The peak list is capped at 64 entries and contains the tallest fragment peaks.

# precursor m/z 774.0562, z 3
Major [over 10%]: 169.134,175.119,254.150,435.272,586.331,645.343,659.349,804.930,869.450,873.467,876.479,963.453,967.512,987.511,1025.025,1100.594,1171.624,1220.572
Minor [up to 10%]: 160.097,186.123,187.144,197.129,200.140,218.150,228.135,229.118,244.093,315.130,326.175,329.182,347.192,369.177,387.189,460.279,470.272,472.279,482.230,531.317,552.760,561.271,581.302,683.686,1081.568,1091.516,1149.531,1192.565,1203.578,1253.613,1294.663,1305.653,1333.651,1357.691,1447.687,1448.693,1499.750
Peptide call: LRAESYNEWALNVNEALEAK
Estimated confidence: 99%
Modifications: none | Elemental formula: C102H158N28O34 | Cleavages seen: 10 of 19 | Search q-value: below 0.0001 | Protein: Lysine-specific demethylase 5B (Kdm5b, Q80Y84) | Taxon: Mus musculus | Precursor neutral mass: 2319.147 Da | Order taken from the database: L1-E4, S5-E8, V13-E15, A19-K20
Ions assigned: 200.140: y2-H2O, 218.150: y2, 315.130: internal-NEA, 329.182: y3-H2O, 347.192: y3, 460.279: y4, 470.272: b4, 482.230: b8^2+, 531.317: y5, 873.467: y8, 963.453: b8, 987.511: y9, 1100.594: y10, 1149.531: b9, 1171.624: y11, 1220.572: b10, 1305.653: a11, 1333.651: b11, 1447.687: b12, 1448.693: b12 M+1

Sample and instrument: This sample is of Mus musculus origin. Sample details: material: nuclear extract; extract: GFP-trap immunoprecipitate. Peptides were generated by digestion with trypsin. Acquired on Q Exactive HF-X with HCD.